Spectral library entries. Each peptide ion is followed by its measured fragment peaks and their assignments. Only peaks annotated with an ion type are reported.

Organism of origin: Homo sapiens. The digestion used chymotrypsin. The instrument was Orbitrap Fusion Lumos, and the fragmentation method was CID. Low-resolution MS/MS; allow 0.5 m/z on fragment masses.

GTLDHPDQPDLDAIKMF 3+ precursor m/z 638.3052
297.28  11 <y2>, 425.37  25 <y3>, 426.33  7 <y3 iso1>, 516.59  7 <y9-H2O(2+)>, 538.61  57 <y4 or b10(2+)>,
609.52  33 <y5>, 610.49  14 <y5 iso1>, 621.39  13 <b6>, 679.34  10 <b13-H2O(2+)>, 724.44  51 <y6>,
725.44  21 <y6 iso1>, 736.50  18 <b7>, 744.89  24 <b14(2+)>, 808.88  20 <b15(2+)>, 837.50  16 <y7>,
838.50  8 <y7 iso1>, 864.47  40 <b8>, 874.69  100 <b16(2+)>, 878.13  14 <y15(2+)>, 1076.50  8 <b10>
Assignment confidence: confident

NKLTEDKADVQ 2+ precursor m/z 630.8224
356.24  23 <b3>, 429.23  17 <a4>, 432.27  18 <y4>, 499.30  100 <b9-H2O(2+)>, 573.78  19 <y10(2+)>,
586.41  29 <b5>, 621.70  50 <prec-H2O(2+)>, 905.50  60 <y8>, 906.51  22 <y8 iso1>, 1015.55  21 <b9>,
1018.58  49 <y9>, 1019.56  29 <y9 iso1>, 1114.60  39 <b10>, 1115.62  26 <b10 iso1>
Assignment confidence: confident

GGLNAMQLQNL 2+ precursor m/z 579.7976
246.41  29 <y2>, 342.41  9 <b4>, 356.38  7 <y3-H2O>, 374.43  26 <y3>, 396.38  11 <b5-NH3>,
413.44  30 <b5>, 414.43  10 <b5 iso1>, 487.49  69 <y4>, 488.48  17 <y4 iso1>, 527.40  27 <b6-NH3>,
544.40  71 <b6>, 545.42  19 <b6 iso1>, 598.44  7 <y5-NH3>, 615.48  100 <y5>, 616.45  33 <y5 iso1>,
655.41  12 <b7-NH3>, 672.42  57 <b7>, 673.42  19 <b7 iso1>, 729.42  7 <y6-NH3>, 746.46  44 <y6>,
747.45  17 <y6 iso1>, 768.43  8 <b8-NH3>, 785.50  34 <b8>, 786.50  15 <b8 iso1>, 817.51  17 <y7>,
896.51  10 <b9-NH3>, 913.55  75 <b9>, 914.47  41 <b9 iso1>, 1027.52  12 <b10>
Assignment confidence: confident